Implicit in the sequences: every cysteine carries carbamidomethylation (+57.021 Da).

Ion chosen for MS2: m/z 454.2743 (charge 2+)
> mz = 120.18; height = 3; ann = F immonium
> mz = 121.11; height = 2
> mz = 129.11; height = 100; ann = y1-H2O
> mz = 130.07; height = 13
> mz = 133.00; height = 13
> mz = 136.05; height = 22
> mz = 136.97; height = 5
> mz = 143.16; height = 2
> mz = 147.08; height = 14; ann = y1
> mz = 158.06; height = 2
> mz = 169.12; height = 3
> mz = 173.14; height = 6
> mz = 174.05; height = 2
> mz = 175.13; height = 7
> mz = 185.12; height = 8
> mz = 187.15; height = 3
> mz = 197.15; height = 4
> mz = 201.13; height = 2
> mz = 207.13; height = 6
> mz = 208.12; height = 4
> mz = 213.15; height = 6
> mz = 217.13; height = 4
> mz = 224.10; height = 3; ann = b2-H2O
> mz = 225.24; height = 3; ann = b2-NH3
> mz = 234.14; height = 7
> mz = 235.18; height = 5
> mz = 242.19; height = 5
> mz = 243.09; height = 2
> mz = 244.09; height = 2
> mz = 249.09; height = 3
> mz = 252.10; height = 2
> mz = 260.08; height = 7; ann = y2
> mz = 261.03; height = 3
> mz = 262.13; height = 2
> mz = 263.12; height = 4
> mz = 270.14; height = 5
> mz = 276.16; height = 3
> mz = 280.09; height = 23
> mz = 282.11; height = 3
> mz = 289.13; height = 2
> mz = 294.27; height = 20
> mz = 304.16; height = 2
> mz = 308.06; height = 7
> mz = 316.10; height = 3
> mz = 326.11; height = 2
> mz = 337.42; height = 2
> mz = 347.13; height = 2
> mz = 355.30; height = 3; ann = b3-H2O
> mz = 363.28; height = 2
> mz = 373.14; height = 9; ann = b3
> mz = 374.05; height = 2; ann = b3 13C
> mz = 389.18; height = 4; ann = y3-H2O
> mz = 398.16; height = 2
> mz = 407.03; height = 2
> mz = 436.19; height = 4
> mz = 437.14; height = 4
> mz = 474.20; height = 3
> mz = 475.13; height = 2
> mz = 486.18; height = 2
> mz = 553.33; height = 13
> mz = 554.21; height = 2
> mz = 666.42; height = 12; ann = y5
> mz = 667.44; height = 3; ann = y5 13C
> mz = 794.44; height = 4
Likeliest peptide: KIMQFIK
Probability: 0.65
Could also be: KILVFCK, 0.25
The evidence is split between these peptides.
Neutral mass: 906.534 Da

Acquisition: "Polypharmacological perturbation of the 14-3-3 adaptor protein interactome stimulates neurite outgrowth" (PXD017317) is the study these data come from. In terms of species, the sample is from Rattus norvegicus. Sample details: material: cortical neuron lysate; time: 7 days in vitro; extract: GST-14-3-3 epsilon pull-down. The protease here was trypsin. Mass spectrometer: Orbitrap Fusion. Fragments were measured at unit resolution, so match them within 0.5 m/z.